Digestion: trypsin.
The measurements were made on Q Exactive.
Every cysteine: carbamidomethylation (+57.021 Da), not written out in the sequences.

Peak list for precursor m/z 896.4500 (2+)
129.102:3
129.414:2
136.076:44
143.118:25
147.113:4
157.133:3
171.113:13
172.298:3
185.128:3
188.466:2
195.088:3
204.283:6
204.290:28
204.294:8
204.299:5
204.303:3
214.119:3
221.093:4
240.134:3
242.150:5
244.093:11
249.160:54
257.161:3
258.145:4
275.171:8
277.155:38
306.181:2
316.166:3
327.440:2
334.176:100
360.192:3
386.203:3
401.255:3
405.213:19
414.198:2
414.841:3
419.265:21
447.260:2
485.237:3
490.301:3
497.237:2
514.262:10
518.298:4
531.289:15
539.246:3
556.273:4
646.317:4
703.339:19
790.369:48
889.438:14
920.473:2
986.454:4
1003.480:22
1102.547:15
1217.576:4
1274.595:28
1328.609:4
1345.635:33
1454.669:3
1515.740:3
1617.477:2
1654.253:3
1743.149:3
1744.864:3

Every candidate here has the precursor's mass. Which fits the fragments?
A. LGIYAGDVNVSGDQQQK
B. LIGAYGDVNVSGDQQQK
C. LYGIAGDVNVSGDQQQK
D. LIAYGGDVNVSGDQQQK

C fits best. Matching b and y ions: 15 for A, 12 for B, 17 for C and 12 for D.

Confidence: confident, 99%
Peak annotations: {"129.102": "y1-18", "136.076": "immonium Y", "143.118": "internal GI-28", "147.113": "y1", "157.133": "internal IA-28", "171.113": "internal GI", "185.128": "internal IA", "214.119": "internal VN", "221.093": "internal YG", "242.150": "internal GIA", "244.093": "internal DQ", "249.160": "a2", "257.161": "y2-18", "258.145": "y2-17", "275.171": "y2", "277.155": "b2", "306.181": "a3", "316.166": "b3-18", "334.176": "b3", "386.203": "y3-17", "405.213": "internal YGIA", "419.265": "a4", "447.260": "b4", "490.301": "a5", "514.262": "y4-17", "518.298": "b5", "531.289": "y4", "646.317": "y5", "703.339": "y6", "790.369": "y7", "889.438": "y8", "986.454": "y9-17", "1003.480": "y9", "1102.547": "y10", "1217.576": "y11", "1274.595": "y12", "1328.609": "y13-17", "1345.635": "y13", "1515.740": "y15"}